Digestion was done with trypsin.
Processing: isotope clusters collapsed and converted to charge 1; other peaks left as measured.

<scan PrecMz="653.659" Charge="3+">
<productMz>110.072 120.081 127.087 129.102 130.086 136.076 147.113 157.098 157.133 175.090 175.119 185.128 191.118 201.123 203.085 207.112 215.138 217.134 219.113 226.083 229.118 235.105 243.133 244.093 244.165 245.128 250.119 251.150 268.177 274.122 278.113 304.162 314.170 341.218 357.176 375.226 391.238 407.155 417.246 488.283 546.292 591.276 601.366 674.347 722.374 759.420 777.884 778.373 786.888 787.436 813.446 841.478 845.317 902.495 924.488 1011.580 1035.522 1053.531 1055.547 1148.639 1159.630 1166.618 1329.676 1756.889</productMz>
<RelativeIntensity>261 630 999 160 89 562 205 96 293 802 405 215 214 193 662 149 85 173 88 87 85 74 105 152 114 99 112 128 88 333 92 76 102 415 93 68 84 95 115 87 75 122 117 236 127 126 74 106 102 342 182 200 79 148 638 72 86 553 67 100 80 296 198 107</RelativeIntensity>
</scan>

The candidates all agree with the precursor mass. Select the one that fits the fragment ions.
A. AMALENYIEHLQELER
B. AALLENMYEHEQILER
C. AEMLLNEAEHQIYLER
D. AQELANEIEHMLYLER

AMALENYIEHLQELER, choice A.

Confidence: 0.99
Labelled peaks: 175.090 a2, 203.085 b2, 924.488 y7, 136.076 Y immonium, 1053.531 y8, 175.119 y1, 787.436 y6, 274.122 b3, 1166.618 y9, 157.133 int AL-CO, 110.072 H immonium, 674.347 y5, 185.128 int AL, 1329.676 y10, 244.093 int EN, 251.150 int HL, 722.374 y11 2+, 417.246 y3, 250.119 int NY-CO, 1756.889 y14, 778.373 y12-NH3 2+, 243.133 int LE, 786.888 y12 2+, 314.170 int ALE, 407.155 int ENY, 357.176 int LEN, 278.113 int NY, 226.083 int EN-H2O, 1035.522 y8-H2O, 215.138 int LE-CO, 304.162 y2, 546.292 y4, 777.884 y12-H2O 2+